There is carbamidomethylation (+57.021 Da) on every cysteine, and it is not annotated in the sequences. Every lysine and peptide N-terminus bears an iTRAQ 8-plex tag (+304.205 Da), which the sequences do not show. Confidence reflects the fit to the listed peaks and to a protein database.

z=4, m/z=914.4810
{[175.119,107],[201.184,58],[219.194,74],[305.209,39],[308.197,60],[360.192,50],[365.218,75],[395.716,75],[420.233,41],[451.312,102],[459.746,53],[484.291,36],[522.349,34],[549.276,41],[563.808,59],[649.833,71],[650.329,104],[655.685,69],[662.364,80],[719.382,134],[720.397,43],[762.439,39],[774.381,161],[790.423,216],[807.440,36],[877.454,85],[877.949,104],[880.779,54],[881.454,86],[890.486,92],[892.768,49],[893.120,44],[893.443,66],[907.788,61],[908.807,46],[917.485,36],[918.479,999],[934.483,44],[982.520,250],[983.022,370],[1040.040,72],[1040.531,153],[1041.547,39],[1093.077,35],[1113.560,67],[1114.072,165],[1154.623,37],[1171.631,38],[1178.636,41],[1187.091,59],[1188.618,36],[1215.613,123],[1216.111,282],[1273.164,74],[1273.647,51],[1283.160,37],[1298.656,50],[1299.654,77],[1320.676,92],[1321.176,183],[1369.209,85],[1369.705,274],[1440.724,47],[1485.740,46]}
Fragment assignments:
  918.479 b6
  983.022 y15++ 13C
  1216.111 y19++ 13C
  982.520 y15++
  790.423 b5
  1321.176 y21++ 13C
  719.382 b4
  1215.613 y19++
  175.119 y1
  650.329 y8++ 13C
  877.949 y13++ 13C
  1320.676 y21++
  890.486 a6
  877.454 y13++
  1369.209 y22++
  662.364 b3
  1299.654 y8 13C
  365.218 int PPLG
  1040.040 y16++
  649.833 y8++
  1113.560 y17++
  308.197 int PPL
  563.808 y6++
  1187.091 y18++
  880.779 y21+++
  1298.656 y8
  549.276 b2
  420.233 b1
  305.209 intact tag
Likeliest peptide: DELGAQPPLGFFDPLGLVADGDQEKFDR - 99%
Modifications: only the fixed ones
Chemical formula: C151[13C]14H252N40[15N]2O51
Calculated monoisotopic mass: 3653.8827 Da
Precursor error: +3.3 ppm
Observed mass: 3653.895 Da
Stretches of unproven order: P8-L9, P14-L15, G16-D20, G21-D22, Q23-D27

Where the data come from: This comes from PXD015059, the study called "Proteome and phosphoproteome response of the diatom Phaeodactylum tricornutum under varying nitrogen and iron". Origin (species): Phaeodactylum tricornutum. Conditions of this sample: material: cells. Proteolysis was carried out with trypsin. Acquisition instrument: LTQ Orbitrap Velos.